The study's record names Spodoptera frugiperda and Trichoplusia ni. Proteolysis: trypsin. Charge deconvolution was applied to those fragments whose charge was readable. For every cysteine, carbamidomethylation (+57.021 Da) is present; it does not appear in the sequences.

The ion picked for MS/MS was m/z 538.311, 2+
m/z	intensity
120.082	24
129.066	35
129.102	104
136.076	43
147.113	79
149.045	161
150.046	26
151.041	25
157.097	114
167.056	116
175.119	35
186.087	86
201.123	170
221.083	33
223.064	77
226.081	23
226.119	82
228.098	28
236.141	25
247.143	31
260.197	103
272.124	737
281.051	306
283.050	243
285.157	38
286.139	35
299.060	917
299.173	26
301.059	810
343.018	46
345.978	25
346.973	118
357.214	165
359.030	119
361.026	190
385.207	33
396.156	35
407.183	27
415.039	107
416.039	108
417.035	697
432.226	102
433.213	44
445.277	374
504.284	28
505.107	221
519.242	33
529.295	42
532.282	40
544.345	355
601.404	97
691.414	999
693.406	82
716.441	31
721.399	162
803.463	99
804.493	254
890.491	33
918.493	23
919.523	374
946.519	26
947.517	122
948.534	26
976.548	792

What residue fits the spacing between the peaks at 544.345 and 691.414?
Gap: 147.069 | Match: phenylalanine (F) | Residue mass: 147.068

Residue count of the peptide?
Length: 10 residues.

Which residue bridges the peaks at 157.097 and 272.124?
gap=115.027; residue=aspartate (D); residue mass=115.027

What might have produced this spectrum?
{"VGDIFVGQLK": 0.99}

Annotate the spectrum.
120.082 is imm F, 129.102 is a2, 147.113 is y1, 157.097 is b2, 186.087 is int. GQ, 247.143 is int. FV, 260.197 is y2, 272.124 is b3, 285.157 is int. VGQ, 286.139 is int. GDI, 299.173 is int. GQL, 357.214 is a4, 385.207 is b4, 432.226 is int. FVGQ, 445.277 is y4, 504.284 is a5, 532.282 is b5, 544.345 is y5, 691.414 is y6, 804.493 is y7, 919.523 is y8, 976.548 is y9

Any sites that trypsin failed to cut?
Missed sites: 0.